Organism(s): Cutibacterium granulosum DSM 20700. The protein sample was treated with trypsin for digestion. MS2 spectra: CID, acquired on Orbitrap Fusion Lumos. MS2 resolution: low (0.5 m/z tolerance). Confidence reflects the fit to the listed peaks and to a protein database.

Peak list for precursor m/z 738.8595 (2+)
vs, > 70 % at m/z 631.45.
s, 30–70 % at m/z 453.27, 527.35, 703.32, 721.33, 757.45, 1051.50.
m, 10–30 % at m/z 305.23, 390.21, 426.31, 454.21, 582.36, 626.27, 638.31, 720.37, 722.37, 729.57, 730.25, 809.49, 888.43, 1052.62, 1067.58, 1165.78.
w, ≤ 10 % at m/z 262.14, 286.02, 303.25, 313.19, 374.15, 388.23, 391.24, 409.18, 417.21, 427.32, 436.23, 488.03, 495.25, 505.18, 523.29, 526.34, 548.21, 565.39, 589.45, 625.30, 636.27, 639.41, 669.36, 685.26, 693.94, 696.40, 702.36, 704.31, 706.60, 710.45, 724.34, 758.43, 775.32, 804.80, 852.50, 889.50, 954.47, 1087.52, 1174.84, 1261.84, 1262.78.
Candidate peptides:
1. TNPIYMMVHSGAR (confident)
Precursor error: +2.1 ppm
Matched intensity: 53%
Backbone bonds with an ion: 9 of 12
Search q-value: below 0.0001
Protein: DNA-directed RNA polymerase subunit beta' (rpoC, A0A9X5LVD1)
Protein positions: 778-790
Organism: Cutibacterium granulosum
Precursor neutral mass: 1475.704 Da
Residues the ladder does not order: T1-N2, G11-R13
Assignments:
m/z 303.25: y3
m/z 313.19: b3
m/z 390.21: y4
m/z 391.24: y4 M+1
m/z 409.18: b4-NH3
m/z 426.31: b4
m/z 427.32: b4 M+1
m/z 526.34: y9²⁺
m/z 527.35: y5
m/z 589.45: b5
m/z 626.27: y6
m/z 631.45: y11²⁺
m/z 702.36: b6-H2O
m/z 703.32: b6-NH3
m/z 704.31: b6-NH3 M+1
m/z 720.37: b6
m/z 757.45: y7
m/z 758.43: y7 M+1
m/z 888.43: y8
m/z 889.50: y8 M+1
m/z 1051.50: y9
m/z 1052.62: y9 M+1
m/z 1087.52: b9